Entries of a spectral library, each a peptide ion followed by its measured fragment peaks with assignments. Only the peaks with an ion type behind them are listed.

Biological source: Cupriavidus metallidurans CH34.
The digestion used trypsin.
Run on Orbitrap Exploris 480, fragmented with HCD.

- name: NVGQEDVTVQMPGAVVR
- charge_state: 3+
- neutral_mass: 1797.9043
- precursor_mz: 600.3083
  173.13 84 "internal-VT-CO"
  175.12 204 "y1"
  183.11 53 "internal-VT-H2O"
  186.09 80 "internal-GQ"
  186.12 356 "a2"
  201.12 60 "internal-VT"
  214.12 136 "b2"
  226.12 57 "internal-PGA"
  228.13 73 "internal-VQ"
  258.11 42 "internal-QE"
  299.69 188 "y6^2"
  325.19 94 "internal-PGAV"
  501.31 200 "y5"
  598.37 999 "y6"
  729.41 191 "y7"
  742.34 61 "b7"
  840.44 67 "y8-NH3"
  843.38 50 "b8"
  857.47 254 "y8"
Conf.: 99%

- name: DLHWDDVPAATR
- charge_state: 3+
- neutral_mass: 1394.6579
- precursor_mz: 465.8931
  158.09 128 "y1-NH3"
  159.09 125 "Imm-W"
  175.12 770 "y1"
  201.12 275 "a2"
  240.13 107 "internal-PAA"
  258.15 485 "y5^2"
  329.19 899 "y3-H2O"
  334.14 100 "b5^2"
  347.20 281 "y3"
  356.19 148 "y7-H2O^2"
  366.18 494 "b3"
  401.22 629 "y4-NH3"
  418.24 544 "y4"
  507.23 135 "y9-NH3^2"
  515.29 999 "y5"
  552.26 101 "b4"
  554.20 225 "internal-HWDD"
  584.28 95 "y10^2"
  782.31 450 "b6"
Conf.: 99%

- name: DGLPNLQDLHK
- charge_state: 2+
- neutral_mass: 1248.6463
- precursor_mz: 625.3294
  130.09 140 "y1-NH3"
  145.06 79 "a2"
  147.11 212 "y1"
  173.06 235 "b2"
  184.11 113 "internal-PN-CO"
  200.14 21 "internal-NL-CO"
  212.10 665 "internal-PN"
  228.13 33 "internal-NL"
  251.15 132 "internal-LH"
  258.14 139 "a3"
  266.16 210 "y2-H2O"
  284.17 360 "y2"
  286.14 150 "b3"
  320.68 22 "y5^2"
  325.19 209 "internal-LPN"
  357.18 70 "internal-LQD"
  366.18 69 "internal-DLH"
  379.24 37 "y3-H2O"
  397.26 214 "y3"
  434.24 29 "y7^2"
  453.25 113 "internal-PNLQ"
  471.22 36 "internal-NLQD"
  473.76 83 "y8-H2O^2"
  474.25 255 "y8-NH3^2"
  482.76 739 "y8^2"
  512.29 142 "y4"
  568.27 287 "internal-PNLQD"
  622.33 84 "y5-H2O"
  623.32 112 "y5-NH3"
  640.34 198 "y5"
  681.36 124 "internal-PNLQDL"
  735.41 47 "y6-H2O"
  753.42 356 "y6"
  849.46 56 "y7-H2O"
  850.44 143 "y7-NH3"
  867.47 500 "y7"
  946.51 92 "y8-H2O"
  964.52 999 "y8"
Conf.: 99%

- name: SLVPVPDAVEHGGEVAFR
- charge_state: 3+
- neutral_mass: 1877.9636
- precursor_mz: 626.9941
  169.13 619 "internal-VP-CO"
  173.13 824 "a2"
  175.12 206 "y1"
  197.13 264 "internal-VP"
  201.12 944 "b2"
  213.09 162 "internal-PD"
  284.12 260 "internal-PDA"
  300.19 60 "b3"
  322.19 70 "y2"
  383.19 119 "internal-VPDA"
  393.22 60 "y3"
  436.72 132 "y8^2"
  550.78 73 "y10^2"
  586.29 143 "y11^2"
  621.32 58 "p-NH3^3"
  643.81 74 "y12^2"
  649.29 96 "internal-PDAVEH"
  683.34 94 "y13-H2O^2"
  692.34 999 "y13^2"
  735.37 360 "y7"
  741.87 60 "y14^2"
  872.44 385 "y8"
  1001.48 244 "y9"
  1100.56 131 "y10"
  1171.60 138 "y11"
  1383.67 228 "y13"
Conf.: 99%